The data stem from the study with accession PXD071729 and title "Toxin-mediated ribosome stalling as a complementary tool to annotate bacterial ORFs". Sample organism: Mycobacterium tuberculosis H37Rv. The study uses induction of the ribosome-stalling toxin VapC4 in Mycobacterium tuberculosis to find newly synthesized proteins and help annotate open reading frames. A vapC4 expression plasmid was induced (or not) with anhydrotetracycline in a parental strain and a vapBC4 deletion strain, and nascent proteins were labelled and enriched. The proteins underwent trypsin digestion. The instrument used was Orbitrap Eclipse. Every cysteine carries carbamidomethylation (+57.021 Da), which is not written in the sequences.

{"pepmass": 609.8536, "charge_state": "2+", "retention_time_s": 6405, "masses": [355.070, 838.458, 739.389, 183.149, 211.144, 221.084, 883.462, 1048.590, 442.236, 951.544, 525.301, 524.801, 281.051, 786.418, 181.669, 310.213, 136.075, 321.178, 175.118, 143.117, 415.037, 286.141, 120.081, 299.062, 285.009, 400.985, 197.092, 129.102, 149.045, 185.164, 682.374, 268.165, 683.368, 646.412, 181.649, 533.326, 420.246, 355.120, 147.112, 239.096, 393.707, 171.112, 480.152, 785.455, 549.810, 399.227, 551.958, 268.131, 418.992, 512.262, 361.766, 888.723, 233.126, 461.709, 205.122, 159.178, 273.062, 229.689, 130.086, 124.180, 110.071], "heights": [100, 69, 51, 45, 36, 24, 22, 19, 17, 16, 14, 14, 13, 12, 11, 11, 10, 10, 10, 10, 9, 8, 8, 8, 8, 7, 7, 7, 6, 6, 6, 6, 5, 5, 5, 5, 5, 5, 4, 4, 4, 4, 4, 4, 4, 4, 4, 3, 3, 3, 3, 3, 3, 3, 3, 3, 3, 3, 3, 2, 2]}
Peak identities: 838.458 [y7] | 739.389 [y6] | 1048.590 [y9] | 951.544 [y8] | 525.301 [y9++ isotope] | 524.801 [y9++] | 310.213 [int(VPL)] | 175.118 [y1] | 143.117 [a2] | 120.081 [Imm-F] | 682.374 [y5] | 268.165 [b3] | 171.112 [b2] | 512.262 [y3]
Proposed peptides: {"AVPLVGGLW[Trp->Kynurenin]FR": "85%"}
Modified residues: oxidation to kynurenine on W9 | Elemental formula: C59H91N15O13 | Share of listed intensity explained: 34% | Bond coverage: 7 of 10 | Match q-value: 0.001 | From protein: 1-deoxy-D-xylulose-5-phosphate synthase (dxs, P9WNS3) | Position in protein: 210-220 | Species: Mycobacterium tuberculosis | Measured neutral mass: 1217.693 Da | Residues whose order the peaks leave open: A1-V2, G7-L8, W9-F10